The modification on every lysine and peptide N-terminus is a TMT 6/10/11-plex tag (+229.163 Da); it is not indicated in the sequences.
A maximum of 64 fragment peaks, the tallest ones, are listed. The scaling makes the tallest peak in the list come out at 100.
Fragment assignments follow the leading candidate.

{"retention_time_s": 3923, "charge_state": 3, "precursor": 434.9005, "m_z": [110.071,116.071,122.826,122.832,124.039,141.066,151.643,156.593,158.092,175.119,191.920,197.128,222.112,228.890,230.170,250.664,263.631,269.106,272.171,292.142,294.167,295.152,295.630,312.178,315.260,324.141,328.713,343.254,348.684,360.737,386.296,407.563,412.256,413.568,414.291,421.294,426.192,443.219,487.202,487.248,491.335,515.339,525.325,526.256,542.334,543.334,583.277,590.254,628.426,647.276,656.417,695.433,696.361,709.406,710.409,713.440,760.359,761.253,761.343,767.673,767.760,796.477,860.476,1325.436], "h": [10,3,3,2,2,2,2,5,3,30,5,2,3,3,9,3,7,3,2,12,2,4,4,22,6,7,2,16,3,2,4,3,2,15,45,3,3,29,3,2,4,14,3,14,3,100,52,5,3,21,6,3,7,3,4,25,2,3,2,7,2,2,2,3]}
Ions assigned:
imm. H	110.071
y2++	156.593
y1-NH3+	158.092
y1+	175.119
y3++	222.112
intact tag	230.170
y4-CH4SO++	263.631
internal MH	269.106
y5-CH4SO++	292.142
y2-H2O+	294.167
y2-NH3+	295.152
y4++	295.630
y2+	312.178
a1+	315.260
y5++	324.141
b1+	343.254
a2+	386.296
p-CH4SO+++	413.568
b2+	414.291
y3-NH3+	426.192
y3+	443.219
a3+	515.339
b3-H2O+	525.325
y4-CH4SO+	526.256
b3+	543.334
y5-CH4SO+	583.277
y4+	590.254
a4+	628.426
y5+	647.276
b4+	656.417
b5-H2O+	695.433
y6-CH4SO+	696.361
b5+	713.440
y6+	760.359
b6-CH4SO+	796.477
b6+	860.476
Call: IAELGM[Oxidation]MHR (firm, 99%)
Modified residues: oxidation on M6
Formula: C52[13C]4H96N15[15N]O15S2
Bonds covered: 8 of 8
Protein's organism: Lacticaseibacillus rhamnosus
Measured neutral mass: 1301.680 Da

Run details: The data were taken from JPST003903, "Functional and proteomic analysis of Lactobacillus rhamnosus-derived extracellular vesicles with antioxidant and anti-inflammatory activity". The sample material stems from Lacticaseibacillus rhamnosus. Recorded for this sample: strain: BS-Pro-8 (KCTC 15876BP); material: bacterial vesicles (extracellular vesicles and cell-derived vesicles, pooled); method: TMT 6-plex, nano-LC C18, Orbitrap Exploris 480; tmt channels: extracellular vesicles and cell-derived vesicles. Protease: trypsin. Fragmentation was done with HCD.